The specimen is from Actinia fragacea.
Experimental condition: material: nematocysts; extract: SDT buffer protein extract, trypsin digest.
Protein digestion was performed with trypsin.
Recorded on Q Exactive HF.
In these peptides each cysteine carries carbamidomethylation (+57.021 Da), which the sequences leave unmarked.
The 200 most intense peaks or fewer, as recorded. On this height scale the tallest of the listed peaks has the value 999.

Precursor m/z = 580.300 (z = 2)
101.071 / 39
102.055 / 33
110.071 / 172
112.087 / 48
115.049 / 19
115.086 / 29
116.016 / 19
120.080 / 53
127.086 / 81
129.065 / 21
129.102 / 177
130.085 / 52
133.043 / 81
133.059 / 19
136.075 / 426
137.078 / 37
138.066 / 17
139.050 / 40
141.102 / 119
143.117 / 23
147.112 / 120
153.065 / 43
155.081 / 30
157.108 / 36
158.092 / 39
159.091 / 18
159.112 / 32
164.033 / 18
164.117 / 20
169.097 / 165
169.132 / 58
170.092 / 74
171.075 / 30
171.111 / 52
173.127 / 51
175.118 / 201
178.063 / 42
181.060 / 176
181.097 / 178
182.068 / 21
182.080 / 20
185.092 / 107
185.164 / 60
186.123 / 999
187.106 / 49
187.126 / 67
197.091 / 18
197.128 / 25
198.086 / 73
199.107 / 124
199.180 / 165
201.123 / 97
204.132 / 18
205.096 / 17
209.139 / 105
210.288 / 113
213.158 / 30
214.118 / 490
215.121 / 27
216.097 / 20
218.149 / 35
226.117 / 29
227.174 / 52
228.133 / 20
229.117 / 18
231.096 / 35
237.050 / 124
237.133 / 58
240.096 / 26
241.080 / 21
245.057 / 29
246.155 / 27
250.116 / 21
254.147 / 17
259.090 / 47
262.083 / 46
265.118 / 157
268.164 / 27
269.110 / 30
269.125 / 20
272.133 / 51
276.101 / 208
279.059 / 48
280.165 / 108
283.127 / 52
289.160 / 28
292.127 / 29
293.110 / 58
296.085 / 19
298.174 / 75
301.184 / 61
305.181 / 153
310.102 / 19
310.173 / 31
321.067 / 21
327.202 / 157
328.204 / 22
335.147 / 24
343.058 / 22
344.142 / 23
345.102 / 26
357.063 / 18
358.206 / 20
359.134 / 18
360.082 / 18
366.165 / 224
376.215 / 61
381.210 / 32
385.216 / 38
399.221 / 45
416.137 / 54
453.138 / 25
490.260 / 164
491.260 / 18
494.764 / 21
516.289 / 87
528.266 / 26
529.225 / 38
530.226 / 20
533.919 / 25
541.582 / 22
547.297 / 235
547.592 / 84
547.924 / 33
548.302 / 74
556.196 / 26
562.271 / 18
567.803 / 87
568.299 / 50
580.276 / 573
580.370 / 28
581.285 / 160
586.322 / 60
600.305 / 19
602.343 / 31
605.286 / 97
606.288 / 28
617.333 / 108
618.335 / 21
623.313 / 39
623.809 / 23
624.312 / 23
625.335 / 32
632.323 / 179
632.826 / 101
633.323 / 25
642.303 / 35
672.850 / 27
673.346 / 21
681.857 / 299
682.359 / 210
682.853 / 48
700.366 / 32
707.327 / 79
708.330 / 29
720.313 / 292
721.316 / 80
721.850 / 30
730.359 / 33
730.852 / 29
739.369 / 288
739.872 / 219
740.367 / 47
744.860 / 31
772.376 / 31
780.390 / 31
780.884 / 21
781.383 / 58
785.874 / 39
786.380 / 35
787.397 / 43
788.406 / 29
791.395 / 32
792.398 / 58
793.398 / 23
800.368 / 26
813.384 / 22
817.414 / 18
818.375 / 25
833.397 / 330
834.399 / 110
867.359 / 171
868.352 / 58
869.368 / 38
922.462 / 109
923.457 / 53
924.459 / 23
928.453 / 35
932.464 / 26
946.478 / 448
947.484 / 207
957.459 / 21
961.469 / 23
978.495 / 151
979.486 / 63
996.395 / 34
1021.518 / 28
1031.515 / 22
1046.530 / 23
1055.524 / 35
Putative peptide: NVLIDDNASAK
Probability correct: 99%
Lower-ranked matches: n/a
Modified residues: none
Elemental formula: C48H82N14O19
Matched intensity: 29%
Backbone bonds with an ion: 9 of 10
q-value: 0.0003
Observed mass: 1158.585 Da
Peak labels: y1 = 147.112 | y2 = 218.149 | y3 = 305.181 | y4 = 376.215 | y5 = 490.260 | y6 = 605.286 | y7 = 720.313 | y8 = 833.397 | y9 = 946.478 | b2 = 214.118 | b3 = 327.202 | y1-H2O = 129.102 | y1-NH3 = 130.085 | y2-NH3 = 201.123 | y4-H2O = 358.206 | b2-NH3 = 197.091 | b3-NH3 = 310.173 | a2 = 186.123 | int(IDD) = 344.142 | int(DDN) = 345.102 | int(DDNA) = 416.137 | a2+i = 187.126 | b2+i = 215.121 | b3+i = 328.204 | y5+i = 491.260 | y6+i = 606.288 | y7+i = 721.316 | y8+i = 834.399 | y9+i = 947.484